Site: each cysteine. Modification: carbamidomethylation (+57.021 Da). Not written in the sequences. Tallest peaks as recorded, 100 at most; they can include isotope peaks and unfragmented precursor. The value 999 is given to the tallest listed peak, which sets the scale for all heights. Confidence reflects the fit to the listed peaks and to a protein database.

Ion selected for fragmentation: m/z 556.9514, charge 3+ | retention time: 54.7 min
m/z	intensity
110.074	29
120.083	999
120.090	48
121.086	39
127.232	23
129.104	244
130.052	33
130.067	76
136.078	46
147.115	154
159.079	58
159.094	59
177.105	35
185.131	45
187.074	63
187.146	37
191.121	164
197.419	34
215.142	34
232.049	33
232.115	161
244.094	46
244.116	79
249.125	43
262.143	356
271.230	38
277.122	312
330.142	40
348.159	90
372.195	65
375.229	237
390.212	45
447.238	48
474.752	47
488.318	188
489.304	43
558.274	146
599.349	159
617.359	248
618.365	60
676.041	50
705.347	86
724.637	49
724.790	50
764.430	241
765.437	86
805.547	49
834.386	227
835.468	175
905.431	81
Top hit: KQN[+0.9840]WFEAFEILDK, probability 65%; else KQ[+0.9840]NWFEAFEILDK, probability 35%
These differ only in where the modification sits.
Protein: Probable serine carboxypeptidase CPVL (CPVL, Q9H3G5)
Protein positions: 280-292
What each peak is for the first candidate: 120.08 is imm. F, 262.14 is y2, 277.12 is internal-FE, 617.36 is y5, 129.10 is y1-H2O, 764.43 is y6, 375.23 is y3, 834.39 is b6, 488.32 is y4, 835.47 is y7, 599.35 is y5-H2O, 147.12 is y1, 348.16 is internal-FEA, 765.44 is y6 iso1, 705.35 is b5, 905.43 is b7, 372.20 is b3, 618.37 is y5 iso1, 159.09 is imm. W, 244.09 is internal-QN[+0.9840], 249.13 is internal-FE-CO, 121.09 is imm. F iso1

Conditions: Organism: Homo sapiens. Digestion: trypsin. Frag. method: HCD.